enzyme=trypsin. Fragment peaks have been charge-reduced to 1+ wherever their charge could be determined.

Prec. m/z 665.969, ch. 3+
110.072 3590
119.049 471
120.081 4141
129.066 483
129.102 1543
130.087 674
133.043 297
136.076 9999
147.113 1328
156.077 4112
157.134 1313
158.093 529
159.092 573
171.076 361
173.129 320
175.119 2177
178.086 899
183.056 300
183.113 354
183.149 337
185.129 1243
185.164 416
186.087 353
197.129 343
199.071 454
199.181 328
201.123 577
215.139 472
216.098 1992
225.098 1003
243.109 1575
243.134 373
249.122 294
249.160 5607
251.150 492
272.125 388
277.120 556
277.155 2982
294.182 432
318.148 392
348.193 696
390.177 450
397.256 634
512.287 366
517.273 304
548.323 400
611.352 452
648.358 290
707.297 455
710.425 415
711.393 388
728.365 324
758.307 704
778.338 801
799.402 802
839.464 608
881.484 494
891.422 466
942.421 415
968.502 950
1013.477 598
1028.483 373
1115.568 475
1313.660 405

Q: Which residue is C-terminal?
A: Residue: histidine (H).

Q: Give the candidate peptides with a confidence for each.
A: YLALESMC[+57.0215]HLATSEFSH [0.99]

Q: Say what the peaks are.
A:
156.077: y1
243.109: y2
390.177: y3
707.297: y6
778.338: y7
891.422: y8
1028.483: y9
277.155: b2
348.193: b3
225.098: y2-H2O
249.160: a2
157.134: int LA-CO
185.129: int LA
215.139: int LE-CO
243.134: int LE
249.122: int EF-CO
251.150: int HL
277.120: int EF
110.072: imm. H
120.081: imm. F
133.043: imm. C(cam)
136.076: imm. Y

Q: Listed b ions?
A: b2 and b3.

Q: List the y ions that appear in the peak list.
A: y1, y2, y3, y6, y7, y8 and y9.

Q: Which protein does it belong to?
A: AP-2 complex subunit alpha (LOC118269191, A0A2H1V2Z5, Spodoptera frugiperda), residues 347 to 363; the same sequence is also encoded elsewhere (other genes: 1).

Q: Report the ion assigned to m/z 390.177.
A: At m/z 390.177: y3, corresponding to the last 3 residues (FSH), charge 1+.